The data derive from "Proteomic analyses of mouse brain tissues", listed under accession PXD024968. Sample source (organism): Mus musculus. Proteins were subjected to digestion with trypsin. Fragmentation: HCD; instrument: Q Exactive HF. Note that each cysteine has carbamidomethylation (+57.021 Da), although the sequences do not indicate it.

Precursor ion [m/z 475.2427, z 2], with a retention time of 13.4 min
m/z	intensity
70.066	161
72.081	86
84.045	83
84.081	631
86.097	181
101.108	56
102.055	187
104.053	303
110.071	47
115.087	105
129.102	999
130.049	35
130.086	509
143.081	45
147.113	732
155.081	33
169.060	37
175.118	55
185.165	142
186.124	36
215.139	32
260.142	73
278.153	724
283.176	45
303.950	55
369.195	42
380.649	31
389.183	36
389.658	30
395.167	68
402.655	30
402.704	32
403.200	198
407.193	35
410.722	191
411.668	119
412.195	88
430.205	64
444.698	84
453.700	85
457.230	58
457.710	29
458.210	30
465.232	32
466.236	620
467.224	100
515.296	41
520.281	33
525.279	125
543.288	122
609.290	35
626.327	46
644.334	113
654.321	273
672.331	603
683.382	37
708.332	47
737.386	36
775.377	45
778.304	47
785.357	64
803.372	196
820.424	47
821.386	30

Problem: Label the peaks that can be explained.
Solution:
m/z 147.11: y1
m/z 278.15: y2
m/z 407.19: y3
m/z 520.28: y4
m/z 410.72: y7++
m/z 430.21: b4
m/z 543.29: b5
m/z 672.33: b6
m/z 803.37: b7
m/z 129.10: y1-H2O
m/z 130.09: y1-NH3
m/z 260.14: y2-H2O
m/z 389.18: y3-H2O
m/z 169.06: b2-H2O
m/z 412.20: b4-H2O
m/z 525.28: b5-H2O
m/z 654.32: b6-H2O
m/z 785.36: b7-H2O
m/z 102.06: a1
m/z 515.30: a5
m/z 644.33: a6
m/z 775.38: a7
m/z 466.24: p-H2O++
m/z 84.05: Imm-E-H2O
m/z 84.08: Imm-K-NH3
m/z 86.10: Imm-L/I
m/z 101.11: Imm-K
m/z 104.05: Imm-M

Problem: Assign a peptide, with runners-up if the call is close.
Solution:
#1 EGSRLEMK | 99%

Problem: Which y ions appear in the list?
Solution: y1, y2, y3, y4 and y7.

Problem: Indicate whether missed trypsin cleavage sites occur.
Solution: The chain stayed uncut after R4, which makes 1.

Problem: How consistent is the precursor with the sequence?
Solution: m/z (calc) = 475.2422; error = +1.0 ppm.

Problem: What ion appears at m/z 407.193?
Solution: m/z 407.193 = y3; the last 3 residues (EMK), charge 1+.